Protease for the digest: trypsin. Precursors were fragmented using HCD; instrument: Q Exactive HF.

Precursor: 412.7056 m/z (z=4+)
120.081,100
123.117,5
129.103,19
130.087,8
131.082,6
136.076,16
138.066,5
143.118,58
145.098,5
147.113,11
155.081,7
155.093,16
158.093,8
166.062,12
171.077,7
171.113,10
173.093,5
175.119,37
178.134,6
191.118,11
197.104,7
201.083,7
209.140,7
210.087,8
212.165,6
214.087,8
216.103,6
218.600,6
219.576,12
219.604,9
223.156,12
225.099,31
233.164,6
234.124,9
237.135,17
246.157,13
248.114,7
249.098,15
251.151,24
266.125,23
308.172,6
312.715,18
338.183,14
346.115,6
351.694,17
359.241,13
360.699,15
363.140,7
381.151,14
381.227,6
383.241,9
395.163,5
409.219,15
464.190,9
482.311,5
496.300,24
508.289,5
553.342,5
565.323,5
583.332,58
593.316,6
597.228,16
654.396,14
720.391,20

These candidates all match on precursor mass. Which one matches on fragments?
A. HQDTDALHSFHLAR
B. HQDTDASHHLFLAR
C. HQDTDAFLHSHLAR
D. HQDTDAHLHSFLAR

The peptide is HQDTDAFLHSHLAR (C). The b and y ions that match come to 7 for A, 6 for B, 10 for C and 6 for D.

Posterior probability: 99%
Annotated peaks: 120.081 immonium F | 158.093 y1-NH3 | 175.119 y1 | 197.104 internal HS-CO | 223.156 internal LH-CO | 225.099 internal HS | 246.157 y2 | 248.114 b2-H2O | 249.098 b2-NH3 | 251.151 internal LH | 266.125 b2 | 338.183 internal LHS | 351.694 y6-H2O 2+ | 359.241 y3 | 360.699 y6 2+ | 363.140 b3-H2O | 381.151 b3 | 409.219 internal SHLA | 464.190 b4-H2O | 496.300 y4 | 565.323 y5-H2O | 583.332 y5 | 597.228 b5 | 720.391 y6